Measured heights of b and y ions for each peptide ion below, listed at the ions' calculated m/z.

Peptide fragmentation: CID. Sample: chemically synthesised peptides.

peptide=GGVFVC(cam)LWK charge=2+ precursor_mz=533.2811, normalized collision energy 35
1. 214.1186 227 (b3)
2. 303.6570 1 (y4++)
3. 333.1921 505 (y2)
4. 353.1913 7 (y5++)
5. 361.1870 229 (b4)
6. 426.7255 164 (y6++)
7. 446.2762 115 (y3)
8. 460.2554 417 (b5)
9. 476.2597 271 (y7++)
10. 504.7704 244 (y8++)
11. 606.3068 593 (y4)
12. 620.2861 94 (b6)
13. 705.3752 669 (y5)
14. 733.3702 315 (b7)
15. 852.4437 999 (y6)
16. 919.4495 595 (b8)
17. 951.5121 11 (y7)

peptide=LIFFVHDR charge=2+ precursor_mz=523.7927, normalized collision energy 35
1. 175.1190 187 (y1)
2. 227.1754 146 (b2)
3. 263.6403 52 (y4++)
4. 290.1459 80 (y2)
5. 337.1745 37 (y5++)
6. 374.2438 131 (b3)
7. 379.2234 4 (b6++)
8. 410.7086 999 (y6++)
9. 427.2048 225 (y3)
10. 467.2507 236 (y7++)
11. 620.3807 73 (b5)
12. 673.3416 315 (y5)
13. 757.4396 63 (b6)
14. 820.4100 747 (y6)
15. 872.4665 104 (b7)
16. 933.4941 10 (y7)

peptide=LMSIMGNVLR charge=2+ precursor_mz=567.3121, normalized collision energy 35
1. 175.1190 24 (y1)
2. 245.1318 110 (b2)
3. 288.2030 56 (y2)
4. 332.1638 57 (b3)
5. 345.1918 9 (y6++)
6. 387.2714 37 (y3)
7. 401.7338 9 (y7++)
8. 445.2479 108 (b4)
9. 445.2498 108 (y8++)
10. 501.3144 67 (y4)
11. 510.7701 60 (y9++)
12. 558.3358 999 (y5)
13. 576.2884 25 (b5)
14. 633.3099 10 (b6)
15. 689.3763 332 (y6)
16. 747.3528 14 (b7)
17. 802.4604 83 (y7)
18. 846.4212 26 (b8)
19. 889.4924 529 (y8)
20. 959.5052 29 (b9)
21. 1020.5329 14 (y9)

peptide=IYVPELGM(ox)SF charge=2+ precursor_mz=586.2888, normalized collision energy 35
1. 166.0863 48 (y1)
2. 253.1183 60 (y2)
3. 277.1547 403 (b2)
4. 376.2231 903 (b3)
5. 400.1537 31 (y3)
6. 457.1751 281 (y4)
7. 473.2758 219 (b4)
8. 570.2592 334 (y5)
9. 602.3184 132 (b5)
10. 699.3018 25 (y6)
11. 715.4025 356 (b6)
12. 772.4240 40 (b7)
13. 796.3546 999 (y7)
14. 895.4230 64 (y8)
15. 919.4594 110 (b8)
16. 1006.4914 145 (b9)
17. 1058.4863 9 (y9)

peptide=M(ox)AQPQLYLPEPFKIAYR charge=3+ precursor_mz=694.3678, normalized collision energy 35
1. 219.0798 217 (b2)
2. 325.7029 6 (y5++)
3. 338.1823 27 (y2)
4. 347.1384 999 (b3)
5. 399.2371 21 (y6++)
6. 409.2194 35 (y3)
7. 444.1911 20 (b4)
8. 447.7634 201 (y7++)
9. 512.2847 10 (y8++)
10. 522.3035 72 (y4)
11. 560.8111 862 (y9++)
12. 572.2497 49 (b5)
13. 617.3531 938 (y10++)
14. 650.3984 65 (y5)
15. 685.3338 310 (b6)
16. 698.8848 229 (y11++)
17. 755.4268 324 (y12++)
18. 780.4000 1 (b13++)
19. 797.4669 33 (y6)
20. 848.3971 172 (b7)
21. 872.4606 18 (b15++)
22. 894.5196 141 (y7)
23. 961.4811 141 (b8)
24. 1023.5622 18 (y8)
25. 1058.5339 4 (b9)
26. 1120.6150 290 (y9)
27. 1187.5765 29 (b10)
28. 1233.6990 20 (y10)
29. 1396.7623 11 (y11)
30. 1431.6978 1 (b12)
31. 1509.8464 4 (y12)

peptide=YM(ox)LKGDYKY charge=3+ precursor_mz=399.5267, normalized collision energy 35
1. 182.0812 94 (y1)
2. 237.1234 5 (y3++)
3. 276.6461 38 (b4++)
4. 305.1569 9 (b5++)
5. 310.1761 76 (y2)
6. 311.1060 128 (b2)
7. 323.1476 29 (y5++)
8. 362.6703 127 (b6++)
9. 387.1951 116 (y6++)
10. 424.1901 44 (b3)
11. 443.7371 999 (y7++)
12. 444.2020 999 (b7++)
13. 473.2395 180 (y3)
14. 508.2495 114 (b8++)
15. 517.2548 803 (y8++)
16. 552.2850 10 (b4)
17. 588.2664 16 (y4)
18. 609.3065 7 (b5)
19. 645.2878 119 (y5)
20. 724.3334 74 (b6)
21. 773.3828 8 (y6)
22. 886.4669 1 (y7)
23. 887.3968 18 (b7)

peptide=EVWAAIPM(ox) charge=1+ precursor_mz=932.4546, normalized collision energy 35
1. 263.1060 12 (y2)
2. 376.1901 17 (y3)
3. 415.1976 5 (b3)
4. 447.2272 4 (y4)
5. 486.2347 24 (b4)
6. 518.2643 5 (y5)
7. 557.2719 267 (b5)
8. 670.3559 999 (b6)
9. 704.3436 11 (y6)
10. 767.4086 9 (b7)
11. 803.4120 1 (y7)

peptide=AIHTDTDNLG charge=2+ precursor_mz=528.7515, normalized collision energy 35
1. 185.1284 2 (b2)
2. 189.1234 22 (y2)
3. 303.1663 6 (y3)
4. 320.1585 1 (b6++)
5. 322.1874 8 (b3)
6. 377.6719 1 (b7++)
7. 418.1932 4 (y4)
8. 423.2350 3 (b4)
9. 434.6934 82 (b8++)
10. 491.2354 999 (b9++)
11. 493.2329 3 (y9++)
12. 538.2620 7 (b5)
13. 634.2679 1 (y6)
14. 639.3097 13 (b6)
15. 735.3156 5 (y7)
16. 754.3366 27 (b7)
17. 868.3795 215 (b8)
18. 872.3745 2 (y8)
19. 981.4636 1 (b9)
20. 985.4585 1 (y9)

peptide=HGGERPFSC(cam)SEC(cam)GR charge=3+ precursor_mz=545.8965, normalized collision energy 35
1. 175.1190 10 (y1)
2. 191.0795 1 (b4++)
3. 195.0876 30 (b2)
4. 232.1404 4 (y2)
5. 252.1091 6 (b3)
6. 261.1105 3 (y4++)
7. 269.1300 13 (b5++)
8. 304.6265 2 (y5++)
9. 381.1517 12 (b4)
10. 384.6418 4 (y6++)
11. 391.1906 12 (b7++)
12. 392.1711 44 (y3)
13. 428.1578 9 (y7++)
14. 434.7067 11 (b8++)
15. 501.6920 12 (y8++)
16. 521.2137 31 (y4)
17. 537.2528 127 (b5)
18. 550.2184 8 (y9++)
19. 558.2380 8 (b10++)
20. 608.2457 44 (y5)
21. 622.7593 63 (b11++)
22. 628.2690 44 (y10++)
23. 634.3056 6 (b6)
24. 692.7903 24 (y11++)
25. 702.7746 29 (b12++)
26. 721.3010 274 (y12++)
27. 731.2853 34 (b13++)
28. 749.8117 999 (y13++)
29. 768.2763 26 (y6)
30. 781.3740 7 (b7)
31. 855.3083 25 (y7)
32. 868.4060 1 (b8)
33. 1002.3768 3 (y8)
34. 1028.4366 1 (b9)
35. 1099.4296 26 (y9)
36. 1244.5114 1 (b11)

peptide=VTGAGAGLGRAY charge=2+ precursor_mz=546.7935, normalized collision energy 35
1. 182.0812 66 (y1)
2. 201.1234 92 (b2)
3. 253.1183 107 (y2)
4. 258.1448 37 (b3)
5. 318.6768 2 (y6++)
6. 329.1819 141 (b4)
7. 354.1954 2 (y7++)
8. 382.7061 14 (y8++)
9. 386.2034 60 (b5)
10. 409.2194 150 (y3)
11. 418.2247 8 (y9++)
12. 420.7379 168 (b10++)
13. 446.7354 139 (y10++)
14. 456.2565 436 (b11++)
15. 457.2405 325 (b6)
16. 466.2408 792 (y4)
17. 497.2592 200 (y11++)
18. 514.2620 55 (b7)
19. 579.3250 216 (y5)
20. 627.3461 277 (b8)
21. 636.3464 999 (y6)
22. 684.3675 49 (b9)
23. 707.3835 245 (y7)
24. 764.4050 652 (y8)
25. 835.4421 87 (y9)
26. 840.4686 277 (b10)
27. 892.4636 609 (y10)
28. 911.5057 166 (b11)
29. 993.5112 48 (y11)

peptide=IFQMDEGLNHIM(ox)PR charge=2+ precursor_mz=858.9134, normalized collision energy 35
1. 261.1598 70 (b2)
2. 272.1717 320 (y2)
3. 389.2183 277 (b3)
4. 419.2071 521 (y3)
5. 477.2529 32 (y8++)
6. 520.2588 70 (b4)
7. 532.2912 417 (y4)
8. 541.7742 114 (y9++)
9. 593.2715 34 (b10++)
10. 599.2877 83 (y10++)
11. 635.2858 316 (b5)
12. 649.8135 36 (b11++)
13. 664.8079 200 (y11++)
14. 669.3501 629 (y5)
15. 723.3312 50 (b12++)
16. 728.8372 612 (y12++)
17. 764.3284 162 (b6)
18. 783.3930 801 (y6)
19. 802.3714 528 (y13++)
20. 821.3498 201 (b7)
21. 896.4771 208 (y7)
22. 934.4339 198 (b8)
23. 953.4985 889 (y8)
24. 1048.4768 171 (b9)
25. 1082.5411 980 (y9)
26. 1185.5358 547 (b10)
27. 1197.5681 548 (y10)
28. 1298.6198 999 (b11)
29. 1328.6085 411 (y11)
30. 1445.6552 665 (b12)
31. 1456.6671 91 (y12)
32. 1542.7080 15 (b13)
33. 1603.7356 3 (y13)

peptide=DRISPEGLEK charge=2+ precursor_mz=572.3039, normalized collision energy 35
1. 272.1353 28 (b2)
2. 276.1554 42 (y2)
3. 285.1557 2 (b5++)
4. 288.1554 1 (y5++)
5. 336.6818 1 (y6++)
6. 349.6770 4 (b6++)
7. 378.1878 15 (b7++)
8. 380.1978 1 (y7++)
9. 385.2194 14 (b3)
10. 389.2395 13 (y3)
11. 434.7298 22 (b8++)
12. 436.7398 1 (y8++)
13. 446.2609 170 (y4)
14. 472.2514 59 (b4)
15. 499.2511 13 (b9++)
16. 514.7904 999 (y9++)
17. 569.3042 1 (b5)
18. 575.3035 1 (y5)
19. 672.3563 69 (y6)
20. 698.3468 184 (b6)
21. 755.3682 92 (b7)
22. 759.3883 51 (y7)
23. 868.4523 201 (b8)
24. 872.4724 54 (y8)
25. 997.4949 261 (b9)

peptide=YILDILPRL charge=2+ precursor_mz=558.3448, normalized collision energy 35
1. 277.1547 431 (b2)
2. 288.2030 17 (y2)
3. 306.2156 3 (y5++)
4. 385.2558 590 (y3)
5. 390.2387 116 (b3)
6. 420.2711 66 (y7++)
7. 476.8131 15 (y8++)
8. 492.7975 63 (b8++)
9. 498.3398 514 (y4)
10. 505.2657 222 (b4)
11. 611.4239 236 (y5)
12. 618.3497 282 (b5)
13. 726.4509 386 (y6)
14. 731.4338 273 (b6)
15. 828.4866 11 (b7)
16. 839.5349 999 (y7)
17. 952.6190 8 (y8)
18. 984.5877 6 (b8)